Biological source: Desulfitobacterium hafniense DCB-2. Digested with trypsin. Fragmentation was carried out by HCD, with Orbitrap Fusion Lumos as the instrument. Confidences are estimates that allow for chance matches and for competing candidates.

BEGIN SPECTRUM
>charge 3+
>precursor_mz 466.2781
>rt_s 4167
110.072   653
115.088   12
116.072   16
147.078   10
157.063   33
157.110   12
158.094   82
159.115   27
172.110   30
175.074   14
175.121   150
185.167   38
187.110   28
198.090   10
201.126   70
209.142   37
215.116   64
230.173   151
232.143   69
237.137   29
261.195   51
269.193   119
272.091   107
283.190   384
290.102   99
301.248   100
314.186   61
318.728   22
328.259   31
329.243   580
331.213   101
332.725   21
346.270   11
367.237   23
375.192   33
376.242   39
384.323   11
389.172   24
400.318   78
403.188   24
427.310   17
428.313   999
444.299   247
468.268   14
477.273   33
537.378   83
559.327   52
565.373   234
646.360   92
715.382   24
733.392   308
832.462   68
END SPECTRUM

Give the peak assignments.
immonium H (110.072); int. SS-CO (147.078); int. SS-H2O (157.063); y1-H2O (157.110); y1-NH3 (158.094); int. VS-CO (159.115); int. SS (175.074); y1 (175.121); int. VS (187.110); int. VH-CO (209.142); y2-NH3 (215.116); intact tag (230.173); y2 (232.143); int. VH (237.137); int. SSD-H2O (272.091); b3^2 (283.190); int. SSD (290.102); a1 (301.248); y3-NH3 (314.186); b1 (329.243); y3 (331.213); b4^2 (332.725); b5-H2O^2 (367.237); b5^2 (376.242); int. VSSD (389.172); a2 (400.318); int. SSDI (403.188); b2 (428.313); y4 (444.299); b7-H2O^2 (468.268); b7^2 (477.273); a3 (537.378); y5 (559.327); b3 (565.373); y6 (646.360); y7-H2O (715.382); y7 (733.392); y8 (832.462)

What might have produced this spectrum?
(tmt)-VVHVSSDIVGR (very strong)

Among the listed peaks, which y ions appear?
y1, y2, y3, y4, y5, y6, y7 and y8.

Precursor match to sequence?
Expected m/z 466.2752; deviation +6.3 ppm.

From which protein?
Acriflavin resistance protein (Dhaf_4520, B8FWM3), residues 813 to 823.

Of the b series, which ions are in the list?
b1, b2, b3, b4, b5 and b7.